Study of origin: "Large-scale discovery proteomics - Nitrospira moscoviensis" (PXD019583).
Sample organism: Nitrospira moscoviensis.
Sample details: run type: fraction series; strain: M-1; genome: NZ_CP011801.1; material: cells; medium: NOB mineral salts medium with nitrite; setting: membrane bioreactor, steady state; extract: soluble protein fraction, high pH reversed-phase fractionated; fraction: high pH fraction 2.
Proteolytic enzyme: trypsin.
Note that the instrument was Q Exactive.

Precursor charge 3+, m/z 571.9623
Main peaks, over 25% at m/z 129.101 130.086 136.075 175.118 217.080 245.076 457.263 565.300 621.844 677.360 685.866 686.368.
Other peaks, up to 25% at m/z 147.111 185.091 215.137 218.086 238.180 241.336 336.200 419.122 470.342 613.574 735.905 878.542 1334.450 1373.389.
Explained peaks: 175.12 [y1]; 215.14 [int. LT]; 217.08 [a2]; 245.08 [b2]; 336.20 [y6²⁺]; 457.26 [y8²⁺]; 565.30 [y10²⁺]; 621.84 [y11²⁺]; 677.36 [y12-NH3²⁺]; 685.87 [y12²⁺]; 686.37 [y12²⁺ M+1]
ID: DEVQLTDIEGRPVSR
P(correct): 0.99
PTMs: none
Calculated monoisotopic mass: 1712.8693 Da
Precursor mass error: -2.5 ppm
Intensity explained: 63%
Bond coverage: 7 of 14
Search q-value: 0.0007
Source protein: Glutamine--fructose-6-phosphate aminotransferase [isomerizing] (glmS, A0A0K2GGT3)
Residues: 217-231
Measured neutral mass: 1712.865 Da
Stretches of unproven order: D1-E2, T6-D7, I8-E9, G10-S14